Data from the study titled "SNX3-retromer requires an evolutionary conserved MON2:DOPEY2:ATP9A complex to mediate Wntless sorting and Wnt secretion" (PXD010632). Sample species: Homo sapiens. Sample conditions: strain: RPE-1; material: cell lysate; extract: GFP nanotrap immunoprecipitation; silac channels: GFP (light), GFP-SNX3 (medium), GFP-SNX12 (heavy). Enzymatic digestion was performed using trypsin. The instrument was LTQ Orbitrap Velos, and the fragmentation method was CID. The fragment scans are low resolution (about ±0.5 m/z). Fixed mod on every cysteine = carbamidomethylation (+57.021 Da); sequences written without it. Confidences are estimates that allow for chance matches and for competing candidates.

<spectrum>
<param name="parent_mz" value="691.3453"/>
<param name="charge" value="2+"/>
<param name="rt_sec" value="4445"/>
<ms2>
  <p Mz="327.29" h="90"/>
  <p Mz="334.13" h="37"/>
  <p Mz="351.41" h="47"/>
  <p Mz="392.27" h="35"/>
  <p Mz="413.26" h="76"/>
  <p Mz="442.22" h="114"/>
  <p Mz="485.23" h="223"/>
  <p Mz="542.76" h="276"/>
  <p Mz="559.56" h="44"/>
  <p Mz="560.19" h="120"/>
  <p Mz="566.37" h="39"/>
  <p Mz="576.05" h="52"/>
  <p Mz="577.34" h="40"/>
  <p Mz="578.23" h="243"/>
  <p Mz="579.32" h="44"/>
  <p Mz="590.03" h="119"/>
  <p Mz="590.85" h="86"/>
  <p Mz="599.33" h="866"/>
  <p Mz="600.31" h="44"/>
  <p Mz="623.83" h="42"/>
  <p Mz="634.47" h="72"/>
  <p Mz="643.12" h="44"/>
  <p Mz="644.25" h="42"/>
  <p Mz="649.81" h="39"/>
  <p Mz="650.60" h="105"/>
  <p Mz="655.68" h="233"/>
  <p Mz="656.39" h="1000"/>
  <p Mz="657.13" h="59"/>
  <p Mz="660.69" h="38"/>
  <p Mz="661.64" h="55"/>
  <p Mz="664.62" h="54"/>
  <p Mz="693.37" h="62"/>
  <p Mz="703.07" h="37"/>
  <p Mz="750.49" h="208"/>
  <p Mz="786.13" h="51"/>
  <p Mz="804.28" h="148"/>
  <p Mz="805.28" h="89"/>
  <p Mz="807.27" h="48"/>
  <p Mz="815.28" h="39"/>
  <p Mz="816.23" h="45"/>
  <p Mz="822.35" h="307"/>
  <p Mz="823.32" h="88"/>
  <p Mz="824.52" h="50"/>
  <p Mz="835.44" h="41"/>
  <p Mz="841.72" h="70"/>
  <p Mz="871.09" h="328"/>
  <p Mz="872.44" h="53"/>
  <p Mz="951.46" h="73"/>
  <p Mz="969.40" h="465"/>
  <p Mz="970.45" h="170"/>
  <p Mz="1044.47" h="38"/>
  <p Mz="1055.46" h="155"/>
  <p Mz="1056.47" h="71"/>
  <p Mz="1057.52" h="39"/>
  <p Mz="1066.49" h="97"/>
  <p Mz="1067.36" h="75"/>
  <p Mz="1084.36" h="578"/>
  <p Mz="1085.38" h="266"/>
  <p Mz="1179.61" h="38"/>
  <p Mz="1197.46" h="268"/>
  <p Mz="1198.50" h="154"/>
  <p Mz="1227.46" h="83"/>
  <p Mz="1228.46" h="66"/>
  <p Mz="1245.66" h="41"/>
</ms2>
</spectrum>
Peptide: ALLDFEDK(+8)DGDK(+8) (0.99)
Monoisotopic mass: 1380.6744 Da
Backbone bonds with an ion: 10 of 11
Order taken from the database: G10-D11
Matched peaks: y3 at 327.29, b4 at 413.26, y4 at 442.22, y8 2+ at 485.23, y9 2+ at 542.76, b5 at 560.19, y5 at 578.23, y5 M+1 at 579.32, y10 2+ at 599.33, y11 2+ at 655.68, y6 at 693.37, b7 at 804.28, y7 at 822.35, y7 M+1 at 823.32, y8-H2O at 951.46, y8 at 969.40, y8 M+1 at 970.45, b9 at 1055.46, b9 M+1 at 1056.47, y9-H2O at 1066.49, y9 at 1084.36, y9 M+1 at 1085.38, y10 at 1197.46, y10 M+1 at 1198.50, b11 at 1227.46, b11 M+1 at 1228.46